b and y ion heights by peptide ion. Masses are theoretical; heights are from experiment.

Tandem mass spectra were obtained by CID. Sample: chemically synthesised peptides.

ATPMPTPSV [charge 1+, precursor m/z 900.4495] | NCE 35
BEGIN PEAKS
m/z:270.145 int:1 annotation:b3
m/z:302.171 int:16 annotation:y3
m/z:401.185 int:2 annotation:b4
m/z:403.219 int:1 annotation:y4
m/z:498.238 int:1 annotation:b5
m/z:500.271 int:50 annotation:y5
m/z:599.286 int:12 annotation:b6
m/z:631.312 int:2 annotation:y6
m/z:696.339 int:1 annotation:b7
m/z:728.365 int:100 annotation:y7
m/z:783.371 int:4 annotation:b8
m/z:829.412 int:1 annotation:y8
END PEAKS

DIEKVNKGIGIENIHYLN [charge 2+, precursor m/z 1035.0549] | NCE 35
BEGIN PEAKS
m/z:358.161 int:2 annotation:b3
m/z:409.208 int:1 annotation:y3
m/z:486.256 int:4 annotation:b4
m/z:499.287 int:1 annotation:b9 2+
m/z:546.267 int:10 annotation:y4
m/z:584.340 int:1 annotation:b11 2+
m/z:585.324 int:15 annotation:b5
m/z:593.317 int:1 annotation:y10 2+
m/z:659.351 int:3 annotation:y5
m/z:699.367 int:7 annotation:b6
m/z:742.896 int:1 annotation:y13 2+
m/z:762.425 int:1 annotation:b14 2+
m/z:773.394 int:10 annotation:y6
m/z:792.431 int:2 annotation:y14 2+
m/z:827.462 int:20 annotation:b7
m/z:830.954 int:34 annotation:b15 2+
m/z:856.478 int:11 annotation:y15 2+
m/z:884.484 int:8 annotation:b8
m/z:902.437 int:14 annotation:y7
m/z:912.486 int:60 annotation:b16 2+
m/z:920.999 int:9 annotation:y16 2+
m/z:969.028 int:100 annotation:b17 2+
m/z:977.541 int:21 annotation:y17 2+
m/z:997.568 int:28 annotation:b9
m/z:1015.521 int:4 annotation:y8
END PEAKS

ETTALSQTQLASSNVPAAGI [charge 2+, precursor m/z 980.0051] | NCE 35
BEGIN PEAKS
m/z:331.198 int:1 annotation:y4
m/z:403.182 int:2 annotation:b4
m/z:428.250 int:73 annotation:y5
m/z:516.266 int:6 annotation:b5
m/z:527.319 int:4 annotation:y6
m/z:603.298 int:4 annotation:b6
m/z:641.362 int:3 annotation:y7
m/z:728.394 int:10 annotation:y8
m/z:731.357 int:4 annotation:b7
m/z:815.426 int:37 annotation:y9
m/z:832.405 int:10 annotation:b8
m/z:886.463 int:29 annotation:y10
m/z:960.463 int:11 annotation:b9
m/z:999.547 int:13 annotation:y11
m/z:1073.547 int:18 annotation:b10
m/z:1127.605 int:8 annotation:y12
m/z:1144.584 int:28 annotation:b11
m/z:1228.653 int:11 annotation:y13
m/z:1231.616 int:9 annotation:b12
m/z:1318.649 int:4 annotation:b13
m/z:1356.712 int:4 annotation:y14
m/z:1432.691 int:5 annotation:b14
m/z:1443.744 int:15 annotation:y15
m/z:1531.760 int:100 annotation:b15
m/z:1556.828 int:3 annotation:y16
m/z:1627.865 int:1 annotation:y17
m/z:1628.813 int:1 annotation:b16
m/z:1699.850 int:2 annotation:b17
END PEAKS

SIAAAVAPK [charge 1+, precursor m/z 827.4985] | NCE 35
BEGIN PEAKS
m/z:244.166 int:23 annotation:y2
m/z:272.160 int:14 annotation:b3
m/z:315.203 int:88 annotation:y3
m/z:343.198 int:15 annotation:b4
m/z:414.235 int:88 annotation:b5
m/z:414.271 int:88 annotation:y4
m/z:485.308 int:96 annotation:y5
m/z:513.303 int:99 annotation:b6
m/z:556.345 int:68 annotation:y6
m/z:584.340 int:100 annotation:b7
m/z:627.382 int:31 annotation:y7
m/z:681.393 int:18 annotation:b8
m/z:740.466 int:1 annotation:y8
END PEAKS

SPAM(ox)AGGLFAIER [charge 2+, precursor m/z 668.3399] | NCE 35
BEGIN PEAKS
m/z:185.092 int:1 annotation:b2
m/z:256.129 int:10 annotation:b3
m/z:304.162 int:13 annotation:y2
m/z:403.165 int:18 annotation:b4
m/z:403.232 int:18 annotation:y7 2+
m/z:417.246 int:15 annotation:y3
m/z:467.261 int:4 annotation:y9 2+
m/z:474.202 int:19 annotation:b5
m/z:488.283 int:26 annotation:y4
m/z:531.223 int:6 annotation:b6
m/z:540.779 int:6 annotation:y10 2+
m/z:576.298 int:16 annotation:y11 2+
m/z:588.245 int:4 annotation:b7
m/z:624.824 int:36 annotation:y12 2+
m/z:635.351 int:42 annotation:y5
m/z:701.329 int:10 annotation:b8
m/z:748.435 int:12 annotation:y6
m/z:805.457 int:30 annotation:y7
m/z:848.397 int:9 annotation:b9
m/z:862.478 int:100 annotation:y8
m/z:919.434 int:6 annotation:b10
m/z:933.515 int:85 annotation:y9
m/z:1032.518 int:10 annotation:b11
m/z:1080.551 int:26 annotation:y10
m/z:1151.588 int:14 annotation:y11
m/z:1161.561 int:7 annotation:b12
m/z:1248.641 int:1 annotation:y12
END PEAKS